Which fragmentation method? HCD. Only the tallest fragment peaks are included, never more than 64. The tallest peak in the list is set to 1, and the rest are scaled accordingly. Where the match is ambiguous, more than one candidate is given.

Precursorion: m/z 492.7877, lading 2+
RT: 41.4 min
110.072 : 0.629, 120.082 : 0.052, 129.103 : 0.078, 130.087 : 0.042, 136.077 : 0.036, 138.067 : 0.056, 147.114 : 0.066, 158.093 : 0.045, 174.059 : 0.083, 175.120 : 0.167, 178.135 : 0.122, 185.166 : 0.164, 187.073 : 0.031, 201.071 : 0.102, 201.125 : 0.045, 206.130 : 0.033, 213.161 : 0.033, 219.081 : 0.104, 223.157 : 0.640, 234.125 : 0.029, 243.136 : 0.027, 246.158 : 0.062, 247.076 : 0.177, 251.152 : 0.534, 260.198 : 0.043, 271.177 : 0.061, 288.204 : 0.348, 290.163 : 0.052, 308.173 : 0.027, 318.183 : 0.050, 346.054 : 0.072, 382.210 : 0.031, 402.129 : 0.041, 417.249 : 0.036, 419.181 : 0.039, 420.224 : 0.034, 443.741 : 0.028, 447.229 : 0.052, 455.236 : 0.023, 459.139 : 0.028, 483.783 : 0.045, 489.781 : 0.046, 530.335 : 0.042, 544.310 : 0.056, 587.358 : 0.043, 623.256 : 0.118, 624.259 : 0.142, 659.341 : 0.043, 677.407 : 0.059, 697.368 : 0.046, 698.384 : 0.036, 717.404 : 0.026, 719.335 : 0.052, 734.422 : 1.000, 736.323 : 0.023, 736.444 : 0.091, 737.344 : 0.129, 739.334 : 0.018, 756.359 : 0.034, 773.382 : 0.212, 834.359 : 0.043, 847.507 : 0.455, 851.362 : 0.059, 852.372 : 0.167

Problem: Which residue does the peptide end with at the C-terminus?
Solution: That is arginine (R).

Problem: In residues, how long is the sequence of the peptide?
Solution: Peptide length = 8 residues.

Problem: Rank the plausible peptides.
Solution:
#1 HLGFIQ[Deamidated]IR (99%)

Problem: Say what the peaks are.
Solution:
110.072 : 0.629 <immonium H>, 120.082 : 0.052 <immonium F>, 129.103 : 0.078 <unassigned>, 130.087 : 0.042 <unassigned>, 136.077 : 0.036 <unassigned>, 138.067 : 0.056 <unassigned>, 147.114 : 0.066 <unassigned>, 158.093 : 0.045 <y1-NH3>, 174.059 : 0.083 <unassigned>, 175.120 : 0.167 <y1>, 178.135 : 0.122 <unassigned>, 185.166 : 0.164 <unassigned>, 187.073 : 0.031 <unassigned>, 201.071 : 0.102 <unassigned>, 201.125 : 0.045 <unassigned>, 206.130 : 0.033 <unassigned>, 213.161 : 0.033 <unassigned>, 219.081 : 0.104 <unassigned>, 223.157 : 0.640 <a2>, 234.125 : 0.029 <unassigned>, 243.136 : 0.027 <internal IQ[Deamidated]>, 246.158 : 0.062 <unassigned>, 247.076 : 0.177 <unassigned>, 251.152 : 0.534 <b2>, 260.198 : 0.043 <unassigned>, 271.177 : 0.061 <y2-NH3>, 288.204 : 0.348 <y2>, 290.163 : 0.052 <b3-H2O>, 308.173 : 0.027 <b3>, 318.183 : 0.050 <internal LGF>, 346.054 : 0.072 <unassigned>, 382.210 : 0.031 <unassigned>, 402.129 : 0.041 <unassigned>, 417.249 : 0.036 <y3>, 419.181 : 0.039 <unassigned>, 420.224 : 0.034 <unassigned>, 443.741 : 0.028 <unassigned>, 447.229 : 0.052 <internal GFIQ[Deamidated]>, 455.236 : 0.023 <unassigned>, 459.139 : 0.028 <unassigned>, 483.783 : 0.045 <parent-H2O++>, 489.781 : 0.046 <unassigned>, 530.335 : 0.042 <y4>, 544.310 : 0.056 <unassigned>, 587.358 : 0.043 <unassigned>, 623.256 : 0.118 <unassigned>, 624.259 : 0.142 <unassigned>, 659.341 : 0.043 <unassigned>, 677.407 : 0.059 <y5>, 697.368 : 0.046 <b6>, 698.384 : 0.036 <unassigned>, 717.404 : 0.026 <unassigned>, 719.335 : 0.052 <unassigned>, 734.422 : 1.000 <y6>, 736.323 : 0.023 <unassigned>, 736.444 : 0.091 <unassigned>, 737.344 : 0.129 <unassigned>, 739.334 : 0.018 <unassigned>, 756.359 : 0.034 <unassigned>, 773.382 : 0.212 <unassigned>, 834.359 : 0.043 <unassigned>, 847.507 : 0.455 <y7>, 851.362 : 0.059 <unassigned>, 852.372 : 0.167 <unassigned>

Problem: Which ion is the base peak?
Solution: Peak at m/z 734.422, assigned y6: the last 6 residues (GFIQIR), charge 1+.

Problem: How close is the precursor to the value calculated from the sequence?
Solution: Calculated m/z 492.7849 implies an error of +5.7 ppm.

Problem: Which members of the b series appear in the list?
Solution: b2, b3 and b6.

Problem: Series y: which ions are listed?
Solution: y1, y2, y3, y4, y5, y6 and y7.